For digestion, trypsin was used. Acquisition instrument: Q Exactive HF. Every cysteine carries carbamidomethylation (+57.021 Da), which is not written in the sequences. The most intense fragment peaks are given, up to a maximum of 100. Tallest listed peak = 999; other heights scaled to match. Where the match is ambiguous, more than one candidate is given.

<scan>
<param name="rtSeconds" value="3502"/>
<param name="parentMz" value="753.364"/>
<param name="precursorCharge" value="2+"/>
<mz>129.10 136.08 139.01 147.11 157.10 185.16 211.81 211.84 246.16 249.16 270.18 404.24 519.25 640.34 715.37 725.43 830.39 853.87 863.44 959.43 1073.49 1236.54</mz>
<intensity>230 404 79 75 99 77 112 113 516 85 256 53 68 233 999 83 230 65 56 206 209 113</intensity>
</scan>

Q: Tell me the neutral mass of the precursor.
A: The calculation (m/z − 1.00728) × 2 returns 1504.713 Da.

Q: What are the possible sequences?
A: GVLYNEDPVTGDAR
Confidence: very strong, 99%

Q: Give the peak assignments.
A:
y2+ 246.16
y5+ 519.25
y7+ 715.37
y8+ 830.39
y9+ 959.43
y10+ 1073.49
y11+ 1236.54
b2+ 157.10
b3+ 270.18
a2+ 129.10
Y immonium 136.08

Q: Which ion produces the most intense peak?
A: For m/z 715.37, the assignment is y7+: the last 7 residues (PVTGDAR), charge 1+.

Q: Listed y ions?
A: y2, y5, y7, y8, y9, y10 and y11.

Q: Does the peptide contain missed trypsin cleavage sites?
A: It has none.

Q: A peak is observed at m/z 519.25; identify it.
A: mz=519.25; ion=y5+; description=the last 5 residues (TGDAR), charge 1+